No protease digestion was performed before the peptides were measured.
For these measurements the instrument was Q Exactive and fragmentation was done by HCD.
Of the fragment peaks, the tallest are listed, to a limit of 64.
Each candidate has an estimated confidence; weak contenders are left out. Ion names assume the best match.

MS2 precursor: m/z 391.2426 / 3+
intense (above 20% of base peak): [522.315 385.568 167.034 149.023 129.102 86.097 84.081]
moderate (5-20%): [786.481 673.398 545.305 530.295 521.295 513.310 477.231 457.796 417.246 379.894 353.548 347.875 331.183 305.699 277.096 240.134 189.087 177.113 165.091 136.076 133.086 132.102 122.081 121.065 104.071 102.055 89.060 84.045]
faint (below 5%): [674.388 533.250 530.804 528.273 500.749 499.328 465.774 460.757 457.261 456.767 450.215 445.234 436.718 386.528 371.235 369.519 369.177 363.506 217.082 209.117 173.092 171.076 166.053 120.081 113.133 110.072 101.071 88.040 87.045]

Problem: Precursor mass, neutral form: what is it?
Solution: Using (m/z − 1.00728) × 3, the mass is 1170.706 Da.

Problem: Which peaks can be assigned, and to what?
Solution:
m/z 84.045: immonium E-H2O
m/z 84.081: immonium K-NH3
m/z 86.097: immonium L/I
m/z 101.071: immonium Q
m/z 102.055: immonium E
m/z 121.065: b2-NH3++
m/z 132.102: y1
m/z 240.134: b2-H2O
m/z 305.699: b5-NH3++
m/z 385.568: prec-NH3+++
m/z 417.246: y3
m/z 457.796: y7++
m/z 499.328: b4
m/z 513.310: y8-H2O++
m/z 522.315: y8++
m/z 528.273: y4-NH3
m/z 545.305: y4
m/z 673.398: y5
m/z 786.481: y6

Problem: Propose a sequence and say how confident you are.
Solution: {"KEKLKQERL": 0.99}

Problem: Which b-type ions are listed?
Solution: b4.

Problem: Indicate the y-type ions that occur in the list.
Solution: y1, y3, y4, y5, y6, y7 and y8.

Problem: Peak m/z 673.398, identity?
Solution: m/z 673.398, ion y5, the last 5 residues (KQERL), charge 1+.